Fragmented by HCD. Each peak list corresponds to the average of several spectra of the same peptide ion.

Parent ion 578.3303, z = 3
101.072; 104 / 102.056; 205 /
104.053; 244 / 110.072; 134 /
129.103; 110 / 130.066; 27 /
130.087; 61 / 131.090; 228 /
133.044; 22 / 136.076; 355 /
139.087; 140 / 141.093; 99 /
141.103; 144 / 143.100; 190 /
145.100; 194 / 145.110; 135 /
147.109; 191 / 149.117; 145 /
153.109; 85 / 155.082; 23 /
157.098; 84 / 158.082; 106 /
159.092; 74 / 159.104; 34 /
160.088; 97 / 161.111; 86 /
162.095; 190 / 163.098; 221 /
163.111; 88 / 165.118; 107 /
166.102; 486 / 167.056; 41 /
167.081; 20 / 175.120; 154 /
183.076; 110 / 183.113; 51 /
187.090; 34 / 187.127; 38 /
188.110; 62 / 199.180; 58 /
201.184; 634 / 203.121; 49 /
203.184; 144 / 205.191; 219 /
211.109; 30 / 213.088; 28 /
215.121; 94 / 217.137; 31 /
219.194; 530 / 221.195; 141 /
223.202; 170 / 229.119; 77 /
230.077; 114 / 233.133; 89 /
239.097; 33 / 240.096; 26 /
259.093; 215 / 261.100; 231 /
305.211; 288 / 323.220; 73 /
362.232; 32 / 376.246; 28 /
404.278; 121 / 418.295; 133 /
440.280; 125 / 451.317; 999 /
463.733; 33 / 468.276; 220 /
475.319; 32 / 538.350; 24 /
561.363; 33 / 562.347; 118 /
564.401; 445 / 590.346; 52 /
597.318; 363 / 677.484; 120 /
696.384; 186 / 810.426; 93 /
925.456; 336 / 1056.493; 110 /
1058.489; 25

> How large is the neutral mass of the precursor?
1731.969 Da, i.e. (m/z − 1.00728) × 3.

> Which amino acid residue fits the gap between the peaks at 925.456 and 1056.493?
Peak-to-peak difference 131.037; matches methionine (M), residue mass 131.040.

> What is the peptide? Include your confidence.
(+304.21)-YEVNN(+0.98)MLLK(+304.21)
Estimated probability: 95%
Competing matches: none

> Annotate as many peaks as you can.
102.056: imm. E
104.053: imm. M
136.076: imm. Y
305.211: whole tag
440.280: a1
451.317: y1
468.276: b1
564.401: y2
597.318: b2
677.484: y3
696.384: b3
810.426: b4
925.456: b5
1056.493: b6

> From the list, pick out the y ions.
y1, y2 and y3.

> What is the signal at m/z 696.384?
Assignment for m/z 696.384: b3, i.e. the first 3 residues (YEV), charge 1+.